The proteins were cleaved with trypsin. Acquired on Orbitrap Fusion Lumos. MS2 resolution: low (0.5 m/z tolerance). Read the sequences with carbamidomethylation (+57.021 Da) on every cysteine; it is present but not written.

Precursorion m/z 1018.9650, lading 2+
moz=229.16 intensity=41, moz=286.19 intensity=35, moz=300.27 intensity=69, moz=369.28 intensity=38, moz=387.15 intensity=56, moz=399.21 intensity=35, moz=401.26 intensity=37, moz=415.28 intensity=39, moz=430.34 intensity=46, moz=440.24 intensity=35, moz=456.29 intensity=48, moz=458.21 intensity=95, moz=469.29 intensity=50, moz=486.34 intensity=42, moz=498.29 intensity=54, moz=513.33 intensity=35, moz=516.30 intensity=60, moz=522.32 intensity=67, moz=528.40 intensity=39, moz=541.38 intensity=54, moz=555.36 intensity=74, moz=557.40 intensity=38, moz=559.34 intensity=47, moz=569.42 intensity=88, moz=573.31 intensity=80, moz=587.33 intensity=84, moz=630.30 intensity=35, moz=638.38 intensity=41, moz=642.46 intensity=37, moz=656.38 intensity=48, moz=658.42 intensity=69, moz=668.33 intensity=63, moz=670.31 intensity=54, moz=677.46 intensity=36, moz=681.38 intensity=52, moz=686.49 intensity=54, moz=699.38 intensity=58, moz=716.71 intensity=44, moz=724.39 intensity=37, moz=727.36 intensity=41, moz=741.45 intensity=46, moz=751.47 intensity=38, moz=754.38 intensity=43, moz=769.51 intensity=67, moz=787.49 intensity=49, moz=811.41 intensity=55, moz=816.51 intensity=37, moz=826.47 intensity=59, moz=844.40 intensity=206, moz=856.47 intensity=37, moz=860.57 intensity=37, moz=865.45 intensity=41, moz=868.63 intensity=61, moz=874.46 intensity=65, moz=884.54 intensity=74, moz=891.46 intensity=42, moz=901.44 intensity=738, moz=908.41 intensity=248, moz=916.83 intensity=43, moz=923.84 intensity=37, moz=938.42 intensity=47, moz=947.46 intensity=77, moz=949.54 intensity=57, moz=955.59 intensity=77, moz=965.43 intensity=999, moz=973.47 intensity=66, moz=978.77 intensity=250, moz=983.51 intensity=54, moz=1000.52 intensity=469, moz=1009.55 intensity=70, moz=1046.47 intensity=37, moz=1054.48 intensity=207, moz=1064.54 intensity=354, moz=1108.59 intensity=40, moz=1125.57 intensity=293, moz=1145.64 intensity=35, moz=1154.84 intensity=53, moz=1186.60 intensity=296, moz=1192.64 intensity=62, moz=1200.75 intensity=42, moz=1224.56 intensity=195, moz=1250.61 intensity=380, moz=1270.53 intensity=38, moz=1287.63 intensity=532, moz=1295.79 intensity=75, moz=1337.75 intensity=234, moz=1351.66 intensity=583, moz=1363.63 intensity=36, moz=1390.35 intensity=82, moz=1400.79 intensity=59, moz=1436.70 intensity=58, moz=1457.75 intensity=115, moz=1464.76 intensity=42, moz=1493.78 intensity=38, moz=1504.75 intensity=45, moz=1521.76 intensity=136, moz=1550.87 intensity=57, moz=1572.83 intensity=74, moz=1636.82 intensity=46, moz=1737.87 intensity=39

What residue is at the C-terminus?
The residue is arginine (R).

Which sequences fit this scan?
VEATDGITWVGPSSDAM(+15.99)ER
Confidence: confident
Alternatives: none found

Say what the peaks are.
y9+ (965.43) | y12+ (1351.66) | y11+ (1250.61) | y10+ (1064.54) | y8+ (908.41) | b10-H2O+ (1054.48) | y14+ (1521.76) | b6+ (573.31) | b9-H2O+ (955.59) | y9-H2O+ (947.46) | b6-H2O+ (555.36) | a7+ (658.42) | b3+ (300.27) | b8-H2O+ (769.51) | y4+ (522.32) | b9+ (973.47) | b7-H2O+ (668.33) | b5+ (516.30) | b14+ (1400.79) | y7+ (811.41) | b7+ (686.49) | b5-H2O+ (498.29) | b8+ (787.49) | y15+ (1636.82) | y14-NH3+ (1504.75) | y13+ (1464.76) | y8-NH3+ (891.46) | b2+ (229.16) | y16+ (1737.87) | y10-H2O+ (1046.47) | b4+ (401.26) | y6+ (724.39) | y2-H2O+ (286.19)

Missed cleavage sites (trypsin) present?
Missed sites: 0.

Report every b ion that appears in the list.
b2, b3, b4, b5, b6, b7, b8, b9 and b14.